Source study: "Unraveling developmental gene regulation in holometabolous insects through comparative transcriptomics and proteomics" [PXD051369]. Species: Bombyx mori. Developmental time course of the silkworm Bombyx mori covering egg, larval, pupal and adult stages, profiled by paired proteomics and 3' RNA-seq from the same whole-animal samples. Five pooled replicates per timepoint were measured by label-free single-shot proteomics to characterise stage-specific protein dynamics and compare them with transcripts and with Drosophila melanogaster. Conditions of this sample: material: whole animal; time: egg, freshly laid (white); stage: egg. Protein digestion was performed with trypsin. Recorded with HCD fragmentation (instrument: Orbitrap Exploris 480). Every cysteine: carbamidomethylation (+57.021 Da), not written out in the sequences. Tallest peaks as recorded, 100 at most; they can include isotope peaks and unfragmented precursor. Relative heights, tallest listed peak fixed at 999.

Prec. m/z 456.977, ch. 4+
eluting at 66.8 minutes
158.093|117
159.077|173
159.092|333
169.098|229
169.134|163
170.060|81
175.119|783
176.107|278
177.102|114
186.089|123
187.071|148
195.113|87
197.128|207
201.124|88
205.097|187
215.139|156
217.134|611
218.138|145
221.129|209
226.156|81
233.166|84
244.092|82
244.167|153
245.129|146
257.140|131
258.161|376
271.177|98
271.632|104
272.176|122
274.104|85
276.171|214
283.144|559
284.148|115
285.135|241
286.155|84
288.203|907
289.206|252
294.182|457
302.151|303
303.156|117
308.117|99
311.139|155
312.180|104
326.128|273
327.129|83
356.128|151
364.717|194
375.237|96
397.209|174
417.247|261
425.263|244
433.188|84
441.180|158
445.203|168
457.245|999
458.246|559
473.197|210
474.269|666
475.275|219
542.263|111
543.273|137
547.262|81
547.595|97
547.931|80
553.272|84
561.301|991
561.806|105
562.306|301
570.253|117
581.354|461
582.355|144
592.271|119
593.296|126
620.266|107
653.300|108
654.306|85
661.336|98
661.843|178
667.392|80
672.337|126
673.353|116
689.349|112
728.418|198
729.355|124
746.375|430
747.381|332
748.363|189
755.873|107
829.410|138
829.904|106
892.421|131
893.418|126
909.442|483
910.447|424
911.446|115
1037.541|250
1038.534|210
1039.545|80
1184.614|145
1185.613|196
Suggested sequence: APFGMHFKYGQSGEIR
Probability correct: 0.99
Modified residues: none | Elemental formula: C83H121N23O22S | Intensity explained: 42% | Backbone bonds with an ion: 11 of 15 | Neutral mass: 1823.879 Da
Identified fragments: 561.301: y(5); 288.203: y(2); 175.119: y(1); 474.269: y(4); 909.442: y(8); 746.375: y(7); 910.447: y(8) 13C; 747.381: y(7) 13C; 302.151: int(PFG); 562.306: y(5) 13C; 326.128: int(GMH); 417.247: y(3); 289.206: y(2) 13C; 1037.541: y(9); 169.098: b(2); 475.275: y(4) 13C; 473.197: int(FGMH); 1185.613: y(10) 13C; 1184.614: y(10); 892.421: y(8)-NH3; 893.418: y(8)-NH3 13C; 672.337: y(6)-NH3; 729.355: y(7)-NH3; 303.156: int(PFG) 13C; 570.253: int(PFGMH); 158.093: y(1)-NH3; 911.446: y(8) 13C2; 271.177: y(2)-NH3; 661.336: y(11)²⁺; 274.104: int(SGE); 433.188: int(PFGM); 327.129: int(GMH) 13C